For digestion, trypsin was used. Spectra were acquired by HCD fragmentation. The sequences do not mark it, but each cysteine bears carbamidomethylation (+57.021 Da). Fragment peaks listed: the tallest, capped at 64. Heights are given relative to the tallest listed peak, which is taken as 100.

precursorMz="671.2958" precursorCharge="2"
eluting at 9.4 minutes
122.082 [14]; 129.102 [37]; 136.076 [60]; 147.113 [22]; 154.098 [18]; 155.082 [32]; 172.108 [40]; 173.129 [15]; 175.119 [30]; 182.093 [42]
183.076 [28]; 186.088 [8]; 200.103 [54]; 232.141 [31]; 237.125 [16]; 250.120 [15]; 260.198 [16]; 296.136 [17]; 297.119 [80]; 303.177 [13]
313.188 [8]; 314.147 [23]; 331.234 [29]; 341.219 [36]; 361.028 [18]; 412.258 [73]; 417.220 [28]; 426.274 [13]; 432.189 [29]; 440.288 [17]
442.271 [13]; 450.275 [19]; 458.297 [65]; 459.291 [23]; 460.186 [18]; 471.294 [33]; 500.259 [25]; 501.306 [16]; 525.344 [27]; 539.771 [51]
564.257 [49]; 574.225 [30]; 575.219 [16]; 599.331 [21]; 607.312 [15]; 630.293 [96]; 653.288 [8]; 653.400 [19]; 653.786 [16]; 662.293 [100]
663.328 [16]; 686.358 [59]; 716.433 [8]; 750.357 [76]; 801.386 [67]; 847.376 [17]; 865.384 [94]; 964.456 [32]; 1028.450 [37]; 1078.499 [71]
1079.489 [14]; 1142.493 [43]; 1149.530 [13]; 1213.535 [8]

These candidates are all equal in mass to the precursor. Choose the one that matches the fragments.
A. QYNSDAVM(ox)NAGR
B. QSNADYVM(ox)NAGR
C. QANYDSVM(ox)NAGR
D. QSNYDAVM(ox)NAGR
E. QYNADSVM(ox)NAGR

Answer: C
b and y ions matched: 7 for A, 7 for B, 13 for C, 7 for D and 9 for E.

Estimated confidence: confident
Marked peaks: imm. Y (136.076), a2 (172.108), y1 (175.119), b2-H2O (182.093), b2-NH3 (183.076), int AN (186.088), b2 (200.103), y2 (232.141), b3-H2O (296.136), b3-NH3 (297.119), y3 (303.177), b3 (314.147), y4 (417.220), int VM(ox)NA (432.189), b4-NH3 (460.186), y5-CH4SO (500.259), y5 (564.257), b5-H2O (574.225), y6-CH4SO (599.331), p-H2O++ (662.293), y6 (663.328), y7-CH4SO (686.358), y7 (750.357), y8-CH4SO (801.386), y8-H2O (847.376), y8 (865.384), y9-CH4SO (964.456), y9 (1028.450), y10-CH4SO (1078.499), y10 (1142.493), y11-CH4SO (1149.530), y11 (1213.535)